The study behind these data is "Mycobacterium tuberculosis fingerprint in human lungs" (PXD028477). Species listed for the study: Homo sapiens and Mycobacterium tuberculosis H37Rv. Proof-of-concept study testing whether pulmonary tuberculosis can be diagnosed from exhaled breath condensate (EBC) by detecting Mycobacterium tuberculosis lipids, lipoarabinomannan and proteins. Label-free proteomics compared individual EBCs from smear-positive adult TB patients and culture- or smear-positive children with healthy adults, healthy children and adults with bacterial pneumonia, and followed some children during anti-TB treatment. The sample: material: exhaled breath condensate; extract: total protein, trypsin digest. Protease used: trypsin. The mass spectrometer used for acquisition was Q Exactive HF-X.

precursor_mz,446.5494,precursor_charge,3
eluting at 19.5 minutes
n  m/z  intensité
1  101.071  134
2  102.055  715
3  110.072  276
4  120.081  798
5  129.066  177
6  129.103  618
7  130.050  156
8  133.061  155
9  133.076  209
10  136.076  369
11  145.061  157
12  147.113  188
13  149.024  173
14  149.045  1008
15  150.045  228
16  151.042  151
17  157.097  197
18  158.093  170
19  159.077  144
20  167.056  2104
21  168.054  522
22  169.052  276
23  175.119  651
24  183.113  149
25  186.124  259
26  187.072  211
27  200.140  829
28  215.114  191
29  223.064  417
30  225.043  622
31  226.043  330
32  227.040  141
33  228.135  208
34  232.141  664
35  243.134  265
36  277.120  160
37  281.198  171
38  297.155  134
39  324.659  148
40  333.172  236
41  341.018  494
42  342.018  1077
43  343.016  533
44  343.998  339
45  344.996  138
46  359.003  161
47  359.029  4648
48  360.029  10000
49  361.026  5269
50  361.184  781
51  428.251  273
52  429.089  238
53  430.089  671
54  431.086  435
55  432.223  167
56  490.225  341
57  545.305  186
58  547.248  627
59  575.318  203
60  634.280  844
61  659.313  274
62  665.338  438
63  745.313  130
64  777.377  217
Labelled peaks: 175.119 (y1 +R) | 232.141 (y2 +G) | 361.184 (y3 +E) | 490.225 (y4 +E) | 547.248 (y5 +G) | 634.280 (y6 +S) | 186.124 (b2 +GK) | 428.251 (b4 +LE) | 575.318 (b5 +F) | 158.093 (y1-17) | 215.114 (y2-17) | 745.313 (y7-18) | 281.198 (b3-18) | 102.055 (Imm-E) | 120.081 (Imm-F)
Hits:
  GKLEFESGEEGR (prob. 0.90)
PTMs: none | Chemical formula: C56H88N16O22 | Calculated mass: 1336.6259 Da | Precursor mass error: +0.3 ppm | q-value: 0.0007 | Precursor neutral mass: 1336.626 Da | Order taken from the database: G1-K2, L3-E4